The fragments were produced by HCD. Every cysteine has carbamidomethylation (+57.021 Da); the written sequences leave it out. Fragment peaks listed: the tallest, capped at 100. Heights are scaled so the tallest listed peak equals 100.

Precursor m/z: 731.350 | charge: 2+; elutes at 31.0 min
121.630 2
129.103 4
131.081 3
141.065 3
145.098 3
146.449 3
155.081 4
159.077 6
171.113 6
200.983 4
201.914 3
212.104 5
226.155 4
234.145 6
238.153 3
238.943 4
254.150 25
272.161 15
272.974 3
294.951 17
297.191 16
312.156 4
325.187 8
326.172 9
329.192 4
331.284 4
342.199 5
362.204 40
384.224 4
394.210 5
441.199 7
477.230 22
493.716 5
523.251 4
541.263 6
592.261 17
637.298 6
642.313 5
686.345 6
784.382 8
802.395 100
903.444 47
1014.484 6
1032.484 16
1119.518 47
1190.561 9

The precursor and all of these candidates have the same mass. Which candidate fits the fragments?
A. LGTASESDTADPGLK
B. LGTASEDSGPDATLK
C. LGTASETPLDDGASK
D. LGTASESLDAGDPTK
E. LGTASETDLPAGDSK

Choice C (LGTASETPLDDGASK). Looking at matched b and y ions, we get 6 for A, 6 for B, 11 for C, 6 for D and 9 for E.

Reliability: probable, 90%
Peak labels: y2 (234.145), y4 (362.204), y5 (477.230), y6 (592.261), y8 (802.395), y9 (903.444), y10 (1032.484), y11 (1119.518), y12 (1190.561), b2 (171.113), b3 (272.161), y1-H2O (129.103), y8-H2O (784.382), y10-H2O (1014.484), y13-H2O^2 (637.298), b3-H2O (254.150), b4-H2O (325.187), b6-H2O (541.263), b7-H2O (642.313), internal GT-CO (131.081), internal GT-H2O (141.065), internal GT (159.077), internal PLD (326.172), internal PLDD (441.199)